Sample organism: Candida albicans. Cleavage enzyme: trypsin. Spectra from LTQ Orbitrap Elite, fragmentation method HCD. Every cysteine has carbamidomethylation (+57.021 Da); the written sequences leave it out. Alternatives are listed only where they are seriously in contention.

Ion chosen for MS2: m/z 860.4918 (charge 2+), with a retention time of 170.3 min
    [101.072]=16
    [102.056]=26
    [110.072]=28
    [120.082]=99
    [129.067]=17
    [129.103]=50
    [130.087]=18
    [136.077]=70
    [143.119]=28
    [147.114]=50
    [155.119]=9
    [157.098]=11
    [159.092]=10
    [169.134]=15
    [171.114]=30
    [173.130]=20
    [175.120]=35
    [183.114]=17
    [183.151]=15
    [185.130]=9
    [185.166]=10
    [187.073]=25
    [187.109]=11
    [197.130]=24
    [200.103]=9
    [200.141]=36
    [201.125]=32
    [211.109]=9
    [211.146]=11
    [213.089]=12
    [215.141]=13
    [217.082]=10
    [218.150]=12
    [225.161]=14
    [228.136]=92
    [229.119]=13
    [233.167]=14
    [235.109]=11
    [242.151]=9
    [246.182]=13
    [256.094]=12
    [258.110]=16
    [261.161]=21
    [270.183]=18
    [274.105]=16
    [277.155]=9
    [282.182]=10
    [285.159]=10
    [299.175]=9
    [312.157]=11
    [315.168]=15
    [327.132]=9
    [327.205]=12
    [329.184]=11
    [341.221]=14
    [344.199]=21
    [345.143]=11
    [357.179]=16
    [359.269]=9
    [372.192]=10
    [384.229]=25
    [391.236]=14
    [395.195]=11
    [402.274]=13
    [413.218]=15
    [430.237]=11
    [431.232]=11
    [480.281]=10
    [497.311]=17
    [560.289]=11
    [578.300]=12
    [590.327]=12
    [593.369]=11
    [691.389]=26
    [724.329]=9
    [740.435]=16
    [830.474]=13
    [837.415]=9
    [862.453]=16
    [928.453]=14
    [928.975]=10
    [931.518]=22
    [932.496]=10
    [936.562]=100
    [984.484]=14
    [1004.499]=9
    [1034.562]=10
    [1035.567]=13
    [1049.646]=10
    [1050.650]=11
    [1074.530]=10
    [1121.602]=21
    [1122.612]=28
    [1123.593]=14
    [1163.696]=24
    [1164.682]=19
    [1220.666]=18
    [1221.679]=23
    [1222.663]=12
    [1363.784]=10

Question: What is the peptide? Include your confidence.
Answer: VAGESLNIPVFSFLVK, 0.99

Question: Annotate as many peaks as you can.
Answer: imm(E) at 102.056; imm(F) at 120.082; y1-H2O at 129.103; y1-NH3 at 130.087; a2 at 143.119; y1 at 147.114; b2 at 171.114; a3 at 200.141; b3 at 228.136; y2 at 246.182; int GES-H2O at 256.094; int AGE at 258.110; int GES at 274.105; int SLN at 315.168; a4 at 329.184; int LNI at 341.221; int PVF at 344.199; int AGES at 345.143; b4 at 357.179; y3 at 359.269; int PVFS at 431.232; int PVFSF at 578.300; y5 at 593.369; int PVFSFL at 691.389; y6 at 740.435; y8 at 936.562; y9 at 1049.646; y9+i at 1050.650; y10 at 1163.696
Probable second peptide in the scan: GVINIVSGFGATAGAAIAK, charge 2, m/z 858.99; its peaks: b2 at 157.098; y2 at 218.150; b3 at 270.183; b4 at 384.229; y4 at 402.274; b5 at 497.311; y10 at 830.474; y12 at 1034.562; y13 at 1121.602; y14 at 1220.666